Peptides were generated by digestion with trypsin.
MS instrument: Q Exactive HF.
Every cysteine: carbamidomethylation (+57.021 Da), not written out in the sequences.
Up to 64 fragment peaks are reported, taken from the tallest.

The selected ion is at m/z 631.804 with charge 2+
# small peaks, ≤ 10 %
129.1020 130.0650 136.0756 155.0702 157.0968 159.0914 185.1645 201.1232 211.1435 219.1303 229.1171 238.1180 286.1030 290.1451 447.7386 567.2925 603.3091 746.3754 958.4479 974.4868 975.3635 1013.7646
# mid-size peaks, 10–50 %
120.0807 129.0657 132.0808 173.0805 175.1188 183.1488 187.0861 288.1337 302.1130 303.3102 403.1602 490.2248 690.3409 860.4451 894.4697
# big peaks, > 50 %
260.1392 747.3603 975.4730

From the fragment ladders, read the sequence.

Precursor record: m/z 631.804 | charge 2+ | neutral mass 1261.593 Da.

y series, C-terminal residue first, counted from water plus a proton (19.018):
y1 175.1188: +156.1010 = R
y2 290.1451: +115.0263 = D
y4 490.2248: +200.0797 = a mass that would fit A + E
y5 603.3091: +113.0843 = L/I
y6 690.3409: +87.0318 = S
y7 747.3603: +57.0194 = G
y8 860.4451: +113.0848 = L/I
y9 975.4730: +115.0279 = D
Whole peptide (MH+) minus the last y ion: 287.13 = a mass that would fit M + R, or T + W

We read the b series from the N-terminus, starting from a proton (1.007):
b2 288.1337: +287.1264 = a mass that would fit M + R, or T + W
b3 403.1602: +115.0265 = D

Putting the steps together: [287.1264 Da]DLGSL[200.0797 Da]DR. This is not a full sequence. L is written for L/I.

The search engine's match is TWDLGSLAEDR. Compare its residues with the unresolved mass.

Gap 287.1264 -> TW (287.127)
Gap 200.0797 -> AE (200.080)
Peptide mass: 1261.594 Da (calculated).

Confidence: 0.99
Assigned peaks: imm(W) at 159.0914; y1+ at 175.1188; int SL at 201.1232; int DL at 229.1171; a2+ at 260.1392; b2+ at 288.1337; y2+ at 290.1451; int WD at 302.1130; b3+ at 403.1602; y4+ at 490.2248; y5+ at 603.3091; y6+ at 690.3409; y7+ at 747.3603; y8+ at 860.4451; y9-NH3+ at 958.4479; y9+ at 975.4730